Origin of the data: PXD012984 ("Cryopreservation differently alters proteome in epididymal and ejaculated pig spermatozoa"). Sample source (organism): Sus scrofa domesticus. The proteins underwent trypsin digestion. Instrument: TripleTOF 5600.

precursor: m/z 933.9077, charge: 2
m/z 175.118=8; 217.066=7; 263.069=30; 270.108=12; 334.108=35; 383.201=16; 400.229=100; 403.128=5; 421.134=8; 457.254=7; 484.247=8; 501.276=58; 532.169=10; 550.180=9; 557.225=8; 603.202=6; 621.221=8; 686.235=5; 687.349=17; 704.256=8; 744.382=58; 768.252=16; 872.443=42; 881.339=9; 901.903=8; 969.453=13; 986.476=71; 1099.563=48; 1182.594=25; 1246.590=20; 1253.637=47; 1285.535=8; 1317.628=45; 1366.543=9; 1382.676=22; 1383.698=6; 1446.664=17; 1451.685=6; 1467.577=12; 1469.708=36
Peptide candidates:
1. M[+15.9949]DASEAM[+15.9949]INQGWTPQR (99%)
Molecular formula: C76H119N23O28S2; Precursor error: -1.5 ppm; Intensity explained: 95%; Cleavages seen: 13 of 15; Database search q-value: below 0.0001; Observed mass: 1865.801 Da; Order taken from the database: M1-D2, P14-Q15
Annotation: y1+ = 175.118; b2+ = 263.069; b3-CH4SO+ = 270.108; b3+ = 334.108; y3-NH3+ = 383.201; y3+ = 400.229; b4-H2O+ = 403.128; b4+ = 421.134; y4-NH3+ = 484.247; y4+ = 501.276; b5-H2O+ = 532.169; b5+ = 550.180; b6-H2O+ = 603.202; b6+ = 621.221; y5+ = 687.349; b7-CH4SO+ = 704.256; y6+ = 744.382; b7+ = 768.252; y7+ = 872.443; b8+ = 881.339; precursor-CH4SO++ = 901.903; y8-NH3+ = 969.453; y8+ = 986.476; y9+ = 1099.563; y10-CH4SO+ = 1182.594; y10+ = 1246.590; y11-CH4SO+ = 1253.637; y11+ = 1317.628; b12+ = 1366.543; y12-CH4SO+ = 1382.676; y12+ = 1446.664; b13+ = 1467.577; y13-CH4SO+ = 1469.708